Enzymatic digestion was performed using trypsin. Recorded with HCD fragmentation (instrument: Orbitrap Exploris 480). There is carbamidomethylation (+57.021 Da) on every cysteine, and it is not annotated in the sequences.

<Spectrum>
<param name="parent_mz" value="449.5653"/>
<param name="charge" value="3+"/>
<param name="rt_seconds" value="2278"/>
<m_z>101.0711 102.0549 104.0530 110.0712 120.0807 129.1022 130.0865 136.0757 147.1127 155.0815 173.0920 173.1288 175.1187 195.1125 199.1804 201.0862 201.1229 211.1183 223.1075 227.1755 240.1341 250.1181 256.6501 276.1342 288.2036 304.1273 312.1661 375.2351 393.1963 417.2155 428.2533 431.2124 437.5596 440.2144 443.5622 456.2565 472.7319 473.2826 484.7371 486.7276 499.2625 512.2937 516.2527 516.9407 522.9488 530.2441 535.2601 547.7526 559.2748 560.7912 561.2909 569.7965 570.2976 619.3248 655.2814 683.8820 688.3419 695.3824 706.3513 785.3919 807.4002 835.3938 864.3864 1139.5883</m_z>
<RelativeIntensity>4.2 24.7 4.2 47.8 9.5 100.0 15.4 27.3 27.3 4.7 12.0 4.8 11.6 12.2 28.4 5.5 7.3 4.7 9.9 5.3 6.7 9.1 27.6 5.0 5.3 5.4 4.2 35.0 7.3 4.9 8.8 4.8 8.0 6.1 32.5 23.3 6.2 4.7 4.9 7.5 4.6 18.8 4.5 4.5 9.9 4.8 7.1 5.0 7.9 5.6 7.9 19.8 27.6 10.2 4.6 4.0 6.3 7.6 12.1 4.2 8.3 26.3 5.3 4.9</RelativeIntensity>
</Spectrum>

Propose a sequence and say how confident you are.
YRLEGSEHSIR
Match probability: 99%
Alternative assignments: n/a

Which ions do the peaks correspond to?
102.0549 = imm E | 110.0712 = imm H | 136.0757 = imm Y | 175.1187 = y1 | 256.6501 = y4++ | 288.2036 = y2 | 312.1661 = y5-H2O++ | 375.2351 = y3 | 393.1963 = y7++ | 443.5622 = precursor-H2O+++ | 456.2565 = int RLEG | 486.7276 = b8++ | 512.2937 = y4 | 530.2441 = b9++ | 619.3248 = b5 | 688.3419 = b6-H2O | 706.3513 = b6 | 785.3919 = y7 | 807.4002 = a7 | 835.3938 = b7

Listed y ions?
y1, y2, y3, y4 and y7.

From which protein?
Outer membrane efflux protein BepC (bepC, A0A6N2X8G1, Bacteroides intestinalis), residues 267 to 277; number of other genes with the same peptide: 3.

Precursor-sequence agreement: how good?
The calculated m/z equals 449.5652; accordingly, the error equals +0.2 ppm.

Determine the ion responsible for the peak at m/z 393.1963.
That's y7++ at m/z 393.1963, in other words the last 7 residues (GSEHSIR), charge 2+.